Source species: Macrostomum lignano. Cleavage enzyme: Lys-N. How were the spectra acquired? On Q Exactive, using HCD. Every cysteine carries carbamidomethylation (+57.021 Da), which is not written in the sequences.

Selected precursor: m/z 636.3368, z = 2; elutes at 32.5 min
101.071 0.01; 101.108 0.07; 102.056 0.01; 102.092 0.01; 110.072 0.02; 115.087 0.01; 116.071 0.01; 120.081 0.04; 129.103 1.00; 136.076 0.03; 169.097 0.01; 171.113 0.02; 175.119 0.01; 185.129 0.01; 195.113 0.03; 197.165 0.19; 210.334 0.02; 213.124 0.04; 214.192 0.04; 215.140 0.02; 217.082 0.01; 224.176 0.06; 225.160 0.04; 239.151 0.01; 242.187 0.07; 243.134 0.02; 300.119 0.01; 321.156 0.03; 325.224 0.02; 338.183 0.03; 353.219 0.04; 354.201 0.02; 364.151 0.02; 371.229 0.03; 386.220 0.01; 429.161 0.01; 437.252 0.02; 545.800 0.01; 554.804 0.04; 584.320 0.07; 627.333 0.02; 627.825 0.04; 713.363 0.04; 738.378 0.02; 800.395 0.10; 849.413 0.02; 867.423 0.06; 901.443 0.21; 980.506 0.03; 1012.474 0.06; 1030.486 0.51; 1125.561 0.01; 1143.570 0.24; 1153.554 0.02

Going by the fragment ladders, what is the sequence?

The precursor, m/z 636.3368 with charge state 2+, has neutral mass 1270.659 Da.

y ladder, read from the C-terminal end, beginning with water plus a proton (19.018):
y2 338.183: +319.165 = a gap, perhaps R + Y
y3 437.252: +99.069 = V
y4 584.320: +147.068 = F
y5 713.363: +129.043 = E
y6 800.395: +87.032 = S
y7 901.443: +101.048 = T
y8 1030.486: +129.043 = E
y9 1143.570: +113.084 = L/I
The gap from the last y ion to the whole peptide (MH+) is 128.10, which corresponds to K

The b ladder begins at 1.007 (a proton) and is read from the N-terminus:
b2 242.187: +241.180 = a gap, perhaps K + L/I
b3 371.229: +129.042 = E

Together the steps give KLETSEFV[319.165 Da], with each open stretch written as its mass. Any L could be I.

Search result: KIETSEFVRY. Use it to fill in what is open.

319.165: RY, 319.164 by calculation
Calculated mass 1270.656 Da; observed 1270.659 Da.

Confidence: 99%
Fragment matches: 338.183 y2; 437.252 y3; 584.320 y4; 713.363 y5; 800.395 y6; 901.443 y7; 1030.486 y8; 1143.570 y9; 242.187 b2; 371.229 b3; 545.800 b9++; 321.156 y2-NH3; 1012.474 y8-H2O; 1125.561 y9-H2O; 224.176 b2-H2O; 225.160 b2-NH3; 353.219 b3-H2O; 354.201 b3-NH3; 101.108 a1; 214.192 a2; 627.333 p-H2O++; 627.825 p-NH3++; 215.140 IE-CO internal; 217.082 SE internal; 243.134 IE internal; 364.151 SEF internal; 102.056 immonium E; 120.081 immonium F; 136.076 immonium Y